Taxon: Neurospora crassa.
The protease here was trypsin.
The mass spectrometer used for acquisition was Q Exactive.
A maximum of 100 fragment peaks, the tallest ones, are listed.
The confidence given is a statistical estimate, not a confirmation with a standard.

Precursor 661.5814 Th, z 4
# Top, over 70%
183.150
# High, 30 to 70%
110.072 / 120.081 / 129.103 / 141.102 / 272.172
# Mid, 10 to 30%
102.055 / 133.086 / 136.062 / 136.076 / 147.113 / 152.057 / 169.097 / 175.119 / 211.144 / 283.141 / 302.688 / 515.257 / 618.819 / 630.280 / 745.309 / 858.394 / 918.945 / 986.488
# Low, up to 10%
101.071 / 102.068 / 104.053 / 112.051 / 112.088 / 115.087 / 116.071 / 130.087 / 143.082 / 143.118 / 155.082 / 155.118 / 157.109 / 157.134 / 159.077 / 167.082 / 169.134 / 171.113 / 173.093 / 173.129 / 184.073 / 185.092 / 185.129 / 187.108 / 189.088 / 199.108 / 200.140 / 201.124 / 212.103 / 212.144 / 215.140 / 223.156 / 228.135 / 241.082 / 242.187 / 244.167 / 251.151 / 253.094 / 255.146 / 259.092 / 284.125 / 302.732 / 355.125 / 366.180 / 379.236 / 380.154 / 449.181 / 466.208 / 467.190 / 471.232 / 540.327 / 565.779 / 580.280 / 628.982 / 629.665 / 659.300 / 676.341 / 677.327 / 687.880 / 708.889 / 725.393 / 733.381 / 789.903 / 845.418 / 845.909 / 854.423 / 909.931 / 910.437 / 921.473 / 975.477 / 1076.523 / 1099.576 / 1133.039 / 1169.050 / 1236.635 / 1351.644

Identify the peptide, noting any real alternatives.
PIPANGGSIEENLDHLKLDDNEPR
Estimated confidence: 0.99

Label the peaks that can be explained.
102.06 immonium E, 110.07 immonium H, 112.09 immonium R-NH3, 141.10 int(PA-CO), 157.11 y1-H2O, 169.10 int(PA), 173.13 int(SI-CO), 175.12 y1, 183.15 a2, 200.14 int(NL-CO), 201.12 int(SI), 211.14 b2, 223.16 int(HL-CO), 228.14 int(NL), 241.08 int(EE-H2O), 242.19 int(LK), 251.15 int(HL), 253.09 int(DH), 255.15 y2-NH3, 259.09 int(EE), 272.17 y2, 283.14 int(PAN), 366.18 int(LDH), 379.24 b4, 515.26 y4, 618.82 y10++, 630.28 y5, 676.34 y11++, 677.33 b8-NH3, 745.31 y6, 789.90 y13++, 845.42 y14-H2O++, 845.91 y14-NH3++, 854.42 y14++, 858.39 y7, 909.93 y15-H2O++, 910.44 y15-NH3++, 918.95 y15++, 975.48 y16++, 986.49 y8, 1099.58 y9, 1133.04 y20++, 1236.64 y10, 1351.64 y11